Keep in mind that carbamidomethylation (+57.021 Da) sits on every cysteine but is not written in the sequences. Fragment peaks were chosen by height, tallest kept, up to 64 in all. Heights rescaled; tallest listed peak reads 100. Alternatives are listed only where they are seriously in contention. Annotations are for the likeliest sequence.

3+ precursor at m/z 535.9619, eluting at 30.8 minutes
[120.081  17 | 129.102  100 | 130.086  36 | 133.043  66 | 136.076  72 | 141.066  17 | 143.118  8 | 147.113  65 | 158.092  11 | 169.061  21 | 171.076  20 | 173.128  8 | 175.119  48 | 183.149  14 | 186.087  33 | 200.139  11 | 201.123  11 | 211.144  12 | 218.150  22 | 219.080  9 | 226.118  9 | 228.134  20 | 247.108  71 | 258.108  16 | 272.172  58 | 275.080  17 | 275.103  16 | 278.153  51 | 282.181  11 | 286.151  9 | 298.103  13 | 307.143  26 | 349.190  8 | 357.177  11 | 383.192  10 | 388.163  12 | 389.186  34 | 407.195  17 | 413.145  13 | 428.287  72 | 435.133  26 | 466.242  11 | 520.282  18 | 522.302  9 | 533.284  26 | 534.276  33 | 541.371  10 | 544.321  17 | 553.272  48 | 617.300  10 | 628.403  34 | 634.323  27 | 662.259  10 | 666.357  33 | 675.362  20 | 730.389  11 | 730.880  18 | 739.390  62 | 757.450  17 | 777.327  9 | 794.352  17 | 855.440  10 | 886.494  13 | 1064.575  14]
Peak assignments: 175.119 is y1, 466.242 is y3, 553.272 is y4, 666.357 is y5, 1064.575 is y9, 675.362 is y11(2+), 739.390 is y12(2+), 158.092 is y1-NH3, 286.151 is y2-NH3, 730.389 is y12-H2O(2+), 730.880 is y12-NH3(2+), 120.081 is b2-H2O(2+), 136.076 is imm. Y
Call: KQERPTSLLSYQR (confident)
Mods: none; Theoretical neutral mass: 1604.8635 Da; Error: +0.3 ppm; Intensity explained: 23%; Protein: Calicin (JEQ12_009030, A0A6P7DQ58); Species: Ovis aries

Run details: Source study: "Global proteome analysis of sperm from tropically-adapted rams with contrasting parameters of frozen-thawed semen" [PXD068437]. Species of origin: Ovis aries. Enzymatic digestion was performed using trypsin. The mass spectrometer was Q Exactive Plus.